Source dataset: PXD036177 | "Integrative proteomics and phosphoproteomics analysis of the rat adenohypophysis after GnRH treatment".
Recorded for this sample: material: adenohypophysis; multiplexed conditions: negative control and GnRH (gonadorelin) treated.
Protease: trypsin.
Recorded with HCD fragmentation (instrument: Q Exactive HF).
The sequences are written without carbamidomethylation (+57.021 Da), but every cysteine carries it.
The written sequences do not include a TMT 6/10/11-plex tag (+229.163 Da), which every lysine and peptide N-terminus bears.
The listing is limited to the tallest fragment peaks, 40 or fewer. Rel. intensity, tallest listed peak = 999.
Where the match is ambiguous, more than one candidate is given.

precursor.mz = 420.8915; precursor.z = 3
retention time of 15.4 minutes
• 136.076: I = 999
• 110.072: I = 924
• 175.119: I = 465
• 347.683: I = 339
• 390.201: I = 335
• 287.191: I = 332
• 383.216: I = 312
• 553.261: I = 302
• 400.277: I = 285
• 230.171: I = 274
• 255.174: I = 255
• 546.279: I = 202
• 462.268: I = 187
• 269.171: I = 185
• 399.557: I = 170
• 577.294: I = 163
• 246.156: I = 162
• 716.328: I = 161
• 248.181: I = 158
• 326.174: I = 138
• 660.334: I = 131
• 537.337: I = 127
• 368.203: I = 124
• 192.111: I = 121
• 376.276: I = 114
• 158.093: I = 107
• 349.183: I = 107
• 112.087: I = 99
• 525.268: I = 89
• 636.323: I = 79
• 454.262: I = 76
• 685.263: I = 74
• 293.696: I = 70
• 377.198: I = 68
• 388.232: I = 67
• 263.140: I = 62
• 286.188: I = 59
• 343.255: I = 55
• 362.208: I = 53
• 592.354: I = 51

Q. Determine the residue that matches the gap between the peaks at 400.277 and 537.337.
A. Peak-to-peak difference 137.060; matches histidine (H), residue mass 137.059.

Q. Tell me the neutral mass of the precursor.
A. First m/z − 1.00728, then × 3: 1259.653 Da.

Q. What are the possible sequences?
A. LGHM(ox)DLSSR 99%

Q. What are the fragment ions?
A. 110.072 immonium H, 112.087 immonium R-NH3, 158.093 y1-NH3, 175.119 y1, 230.171 tag ion, 269.171 b3^2, 343.255 b1, 349.183 y3, 399.557 parent-CH4SO^3, 400.277 b2, 462.268 y4, 537.337 b3, 577.294 y5, 660.334 y6-CH4SO

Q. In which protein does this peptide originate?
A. Leucyl-cystinyl aminopeptidase (Lnpep, P97629), residues 782 to 790.

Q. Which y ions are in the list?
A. y1, y3, y4 and y5.

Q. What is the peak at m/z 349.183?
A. m/z 349.183 is labelled y3, which refers to the last 3 residues (SSR), charge 1+.

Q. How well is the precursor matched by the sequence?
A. Error +2.5 ppm vs. calculated m/z 420.8904.